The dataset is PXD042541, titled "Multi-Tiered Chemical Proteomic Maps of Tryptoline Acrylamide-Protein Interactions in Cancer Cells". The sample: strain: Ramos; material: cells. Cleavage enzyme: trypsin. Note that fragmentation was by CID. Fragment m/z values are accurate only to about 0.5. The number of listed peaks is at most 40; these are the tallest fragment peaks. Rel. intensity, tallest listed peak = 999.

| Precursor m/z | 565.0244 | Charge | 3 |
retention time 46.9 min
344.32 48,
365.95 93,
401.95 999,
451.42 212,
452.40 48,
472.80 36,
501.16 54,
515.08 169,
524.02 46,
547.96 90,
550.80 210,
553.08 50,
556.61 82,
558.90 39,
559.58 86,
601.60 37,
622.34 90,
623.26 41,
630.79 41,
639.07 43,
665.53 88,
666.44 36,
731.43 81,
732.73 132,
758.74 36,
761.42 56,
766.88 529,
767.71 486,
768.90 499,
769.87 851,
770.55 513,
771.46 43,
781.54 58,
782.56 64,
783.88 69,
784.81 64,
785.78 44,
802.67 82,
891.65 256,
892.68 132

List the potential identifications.
(+304.21)-LIRDPETIK(+304.21)
P(correct): 0.85

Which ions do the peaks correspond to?
344.32 b3 2+, 401.95 b4 2+, 451.42 y1, 452.40 y1 13C, 515.08 b6 2+, 556.61 b7-H2O 2+, 622.34 b8 2+, 665.53 y3, 666.44 y3 13C, 802.67 b4, 891.65 y5, 892.68 y5 13C

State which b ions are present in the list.
b3, b4, b6 and b8.